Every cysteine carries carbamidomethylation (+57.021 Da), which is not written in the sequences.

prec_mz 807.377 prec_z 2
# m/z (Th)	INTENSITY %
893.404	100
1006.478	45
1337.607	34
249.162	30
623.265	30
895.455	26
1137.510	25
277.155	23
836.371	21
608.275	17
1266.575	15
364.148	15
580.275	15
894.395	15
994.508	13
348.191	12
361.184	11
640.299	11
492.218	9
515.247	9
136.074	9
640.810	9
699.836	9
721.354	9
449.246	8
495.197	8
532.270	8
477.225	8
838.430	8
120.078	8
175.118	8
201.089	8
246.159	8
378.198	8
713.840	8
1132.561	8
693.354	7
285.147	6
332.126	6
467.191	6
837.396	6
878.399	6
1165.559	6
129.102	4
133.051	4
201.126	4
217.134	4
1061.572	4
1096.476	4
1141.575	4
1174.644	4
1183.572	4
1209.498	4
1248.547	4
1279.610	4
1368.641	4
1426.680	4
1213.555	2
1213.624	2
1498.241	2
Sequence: IYAEMIGNVMMDAR
Estimated confidence: secure, 99%
Modified residues: none
Share of listed intensity explained: 62%
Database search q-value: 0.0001
Measured neutral mass: 1612.739 Da
Order not fixed by the main ion series: I1-Y2, N8-V9
Fragment ions: 893.404: y8; 1006.478: y9; 1337.607: y12; 249.162: a2; 623.265: y5; 1137.510: y10; 277.155: b2; 836.371: y7; 608.275: b5; 1266.575: y11; 364.148: int. YAE; 348.191: b3; 361.184: y3; 492.218: y4; 136.074: imm. Y; 721.354: b6; 477.225: b4; 175.118: y1; 246.159: y2; 332.126: int. AEM; 1248.547: y11-H2O

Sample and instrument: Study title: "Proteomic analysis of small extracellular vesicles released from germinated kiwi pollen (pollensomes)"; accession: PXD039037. The sample derives from Actinidia chinensis. Sample conditions: material: extracellular vesicles from pollen; treatment: germinated pollen; medium: germination medium (10% sucrose, boric acid, calcium nitrate). The peptides result from digestion with trypsin. The instrument was TripleTOF 6600.